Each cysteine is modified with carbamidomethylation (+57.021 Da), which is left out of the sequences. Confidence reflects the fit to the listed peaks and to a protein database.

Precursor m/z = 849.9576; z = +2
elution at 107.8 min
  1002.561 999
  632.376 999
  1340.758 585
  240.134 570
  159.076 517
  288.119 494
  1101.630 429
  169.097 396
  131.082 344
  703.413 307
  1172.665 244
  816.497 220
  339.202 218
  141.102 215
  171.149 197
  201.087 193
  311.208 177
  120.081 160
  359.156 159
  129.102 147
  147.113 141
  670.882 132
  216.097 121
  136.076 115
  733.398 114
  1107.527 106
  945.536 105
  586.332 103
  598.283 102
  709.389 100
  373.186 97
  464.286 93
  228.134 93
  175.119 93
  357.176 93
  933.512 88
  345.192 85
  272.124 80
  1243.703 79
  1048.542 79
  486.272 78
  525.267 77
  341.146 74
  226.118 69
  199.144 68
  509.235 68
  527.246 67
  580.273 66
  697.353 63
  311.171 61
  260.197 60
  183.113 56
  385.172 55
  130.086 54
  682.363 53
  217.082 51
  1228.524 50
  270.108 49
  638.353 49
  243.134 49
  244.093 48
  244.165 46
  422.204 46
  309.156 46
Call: SAEAPAAVGELAPAGFLK
Match confidence: secure, 99%
Lower-ranked matches: none close
Precursor mass error: +1.1 ppm | Matched intensity: 82% | From protein: Putative protein-lysine deacylase ABHD14B (abhd14b, A0A8C4DBP6) | Species: Dicentrarchus labrax | Residues the ladder does not order: S1-A2, P13-A14, G15-F16
Identified fragments: 120.081 = immonium F | 129.102 = y1-H2O | 130.086 = y1-NH3 | 131.082 = a2 | 141.102 = internal AP-CO | 147.113 = y1 | 159.076 = b2 | 169.097 = internal AP | 201.087 = internal AE | 226.118 = internal PAG | 228.134 = internal AVG | 240.134 = internal APA | 243.134 = internal EL | 260.197 = y2 | 270.108 = b3-H2O | 272.124 = internal AEA | 288.119 = b3 | 311.171 = internal APAA | 339.202 = internal PAAV | 341.146 = b4-H2O | 357.176 = internal AVGE | 359.156 = b4 | 373.186 = internal PAGF | 464.286 = y4 | 486.272 = internal PAGFL | 509.235 = b6-H2O | 525.267 = internal PAAVGE | 527.246 = b6 | 580.273 = b7-H2O | 598.283 = b7 | 632.376 = y6 | 670.882 = y14++ | 697.353 = b8 | 703.413 = y7 | 816.497 = y8 | 945.536 = y9 | 1002.561 = y10 | 1101.630 = y11 | 1172.665 = y12 | 1243.703 = y13 | 1340.758 = y14

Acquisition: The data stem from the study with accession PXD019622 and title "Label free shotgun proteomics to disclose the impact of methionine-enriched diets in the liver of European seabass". This sample is of Dicentrarchus labrax origin. Conditions of this sample: material: liver; time: 85 days of feeding. The protease here was trypsin. Acquired on Q Exactive.